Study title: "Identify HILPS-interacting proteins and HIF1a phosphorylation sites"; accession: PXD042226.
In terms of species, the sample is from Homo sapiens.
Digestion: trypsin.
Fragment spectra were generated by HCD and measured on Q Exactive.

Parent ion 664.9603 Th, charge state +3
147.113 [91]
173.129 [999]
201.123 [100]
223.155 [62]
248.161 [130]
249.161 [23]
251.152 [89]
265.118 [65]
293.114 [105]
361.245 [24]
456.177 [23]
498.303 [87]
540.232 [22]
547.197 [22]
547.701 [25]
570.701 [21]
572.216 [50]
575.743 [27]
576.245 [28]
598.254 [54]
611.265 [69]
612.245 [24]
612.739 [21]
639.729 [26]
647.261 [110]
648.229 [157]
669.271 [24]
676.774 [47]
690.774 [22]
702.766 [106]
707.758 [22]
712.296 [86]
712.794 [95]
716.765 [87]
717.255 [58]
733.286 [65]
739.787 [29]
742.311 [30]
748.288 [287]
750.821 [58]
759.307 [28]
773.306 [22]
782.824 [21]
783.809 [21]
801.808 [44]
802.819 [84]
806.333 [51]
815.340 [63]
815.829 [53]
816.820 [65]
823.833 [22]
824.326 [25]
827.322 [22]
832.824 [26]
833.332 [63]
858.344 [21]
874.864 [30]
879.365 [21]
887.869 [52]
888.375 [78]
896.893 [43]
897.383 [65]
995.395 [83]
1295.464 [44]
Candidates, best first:
1. SIYEYYHALDSDHLTK and a calcium ion in place of two protons (+37.947 Da), position not fixed by the fragments 90%
Taxon: Homo sapiens
Fragment matches: a2 173.129, b12++ 748.288, y2 248.161, b10++ 647.261, int. YE 293.114, b2 201.123, y1 147.113, int. HL 251.152, y4 498.303, y14-NH3++ 888.375, b13++ 816.820, int. YE-CO 265.118, y13++ 815.340, int. HL-CO 223.155, y12++ 750.821, y14+++ 598.254, y14-H2O++ 887.869, y13-H2O++ 806.333, y12-NH3++ 742.311, y3 361.245, int. YEY 456.177, b11++ 690.774